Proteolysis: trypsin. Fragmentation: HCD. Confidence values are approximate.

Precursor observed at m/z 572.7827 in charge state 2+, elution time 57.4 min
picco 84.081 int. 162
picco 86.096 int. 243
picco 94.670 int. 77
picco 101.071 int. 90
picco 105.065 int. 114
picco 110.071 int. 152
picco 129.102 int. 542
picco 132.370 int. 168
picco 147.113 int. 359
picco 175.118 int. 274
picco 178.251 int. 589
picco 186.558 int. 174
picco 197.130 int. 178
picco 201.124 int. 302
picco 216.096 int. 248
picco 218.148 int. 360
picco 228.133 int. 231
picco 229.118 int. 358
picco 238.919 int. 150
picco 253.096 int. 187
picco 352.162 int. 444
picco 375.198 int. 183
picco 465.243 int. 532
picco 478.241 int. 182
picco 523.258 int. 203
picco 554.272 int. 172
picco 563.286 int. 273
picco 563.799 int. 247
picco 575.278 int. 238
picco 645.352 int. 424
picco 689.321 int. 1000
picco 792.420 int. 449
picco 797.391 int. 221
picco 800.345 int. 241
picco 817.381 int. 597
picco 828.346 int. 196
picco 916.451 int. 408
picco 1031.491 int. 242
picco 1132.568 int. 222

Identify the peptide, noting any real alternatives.
LDVQNAEAER
Certainty: 99%
Not ruled out: none in contention

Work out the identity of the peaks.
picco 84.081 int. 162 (?)
picco 86.096 int. 243 (imm L/I)
picco 94.670 int. 77 (?)
picco 101.071 int. 90 (imm Q)
picco 105.065 int. 114 (?)
picco 110.071 int. 152 (?)
picco 129.102 int. 542 (?)
picco 132.370 int. 168 (?)
picco 147.113 int. 359 (?)
picco 175.118 int. 274 (y1)
picco 178.251 int. 589 (?)
picco 186.558 int. 174 (?)
picco 197.130 int. 178 (?)
picco 201.124 int. 302 (a2)
picco 216.096 int. 248 (?)
picco 218.148 int. 360 (?)
picco 228.133 int. 231 (?)
picco 229.118 int. 358 (b2)
picco 238.919 int. 150 (?)
picco 253.096 int. 187 (?)
picco 352.162 int. 444 (?)
picco 375.198 int. 183 (y3)
picco 465.243 int. 532 (?)
picco 478.241 int. 182 (?)
picco 523.258 int. 203 (?)
picco 554.272 int. 172 (?)
picco 563.286 int. 273 (?)
picco 563.799 int. 247 (?)
picco 575.278 int. 238 (y5)
picco 645.352 int. 424 (?)
picco 689.321 int. 1000 (y6)
picco 792.420 int. 449 (?)
picco 797.391 int. 221 (?)
picco 800.345 int. 241 (y7-NH3)
picco 817.381 int. 597 (y7)
picco 828.346 int. 196 (?)
picco 916.451 int. 408 (y8)
picco 1031.491 int. 242 (?)
picco 1132.568 int. 222 (?)

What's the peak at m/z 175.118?
The signal at m/z 175.118 is annotated y1: the last residue (R), charge 1+.